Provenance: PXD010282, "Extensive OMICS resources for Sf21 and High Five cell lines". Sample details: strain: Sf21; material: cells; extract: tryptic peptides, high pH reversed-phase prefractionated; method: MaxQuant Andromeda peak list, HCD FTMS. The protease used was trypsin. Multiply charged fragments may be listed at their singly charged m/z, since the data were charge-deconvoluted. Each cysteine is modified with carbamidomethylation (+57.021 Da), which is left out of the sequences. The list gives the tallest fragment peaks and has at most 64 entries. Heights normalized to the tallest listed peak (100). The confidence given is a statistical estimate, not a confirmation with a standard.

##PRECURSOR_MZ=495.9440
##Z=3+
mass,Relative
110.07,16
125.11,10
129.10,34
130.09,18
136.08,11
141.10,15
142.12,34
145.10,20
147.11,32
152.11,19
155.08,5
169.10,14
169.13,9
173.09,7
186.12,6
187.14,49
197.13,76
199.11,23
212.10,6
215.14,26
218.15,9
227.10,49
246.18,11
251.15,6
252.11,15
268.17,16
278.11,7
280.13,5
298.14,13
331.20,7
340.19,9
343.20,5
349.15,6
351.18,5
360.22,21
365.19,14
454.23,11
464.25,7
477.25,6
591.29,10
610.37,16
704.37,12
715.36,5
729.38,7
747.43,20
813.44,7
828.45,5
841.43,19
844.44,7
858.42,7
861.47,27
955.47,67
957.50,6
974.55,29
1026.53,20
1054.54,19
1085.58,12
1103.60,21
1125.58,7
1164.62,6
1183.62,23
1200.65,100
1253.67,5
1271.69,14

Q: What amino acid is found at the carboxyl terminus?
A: Residue: lysine (K).

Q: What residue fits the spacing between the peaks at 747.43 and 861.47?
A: It works out to 114.04, which fits asparagine (N) (residue mass 114.04).

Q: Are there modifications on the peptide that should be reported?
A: None.

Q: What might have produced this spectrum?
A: LTAPEINHLHNVK
How sure: 99%

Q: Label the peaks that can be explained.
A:
110.07 → imm. H
129.10 → y1-H2O
130.09 → y1-NH3
141.10 → int AP-CO
145.10 → int TA-CO
147.11 → y1
155.08 → int TA-H2O
169.10 → int AP
173.09 → int TA
187.14 → a2
197.13 → b2-H2O
199.11 → int PE-CO
215.14 → b2
227.10 → int PE
246.18 → y2
251.15 → int HL
252.11 → int NH
268.17 → b3-H2O
280.13 → int APE-H2O
298.14 → int APE
340.19 → int PEI
343.20 → y3-NH3
351.18 → int HNV
360.22 → y3
365.19 → int INH
454.23 → int PEIN
591.29 → int PEINH
610.37 → y5
704.37 → int PEINHL
747.43 → y6
844.44 → y7-NH3
861.47 → y7
974.55 → y8
1085.58 → y9-H2O
1103.60 → y9
1183.62 → y10-NH3
1200.65 → y10
1253.67 → y11-H2O
1271.69 → y11

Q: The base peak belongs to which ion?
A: m/z 1200.65 is identified as y10, representing the last 10 residues (PEINHLHNVK), charge 1+.

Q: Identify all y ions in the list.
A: y1, y2, y3, y5, y6, y7, y8, y9, y10 and y11.

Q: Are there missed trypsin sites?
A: No, none.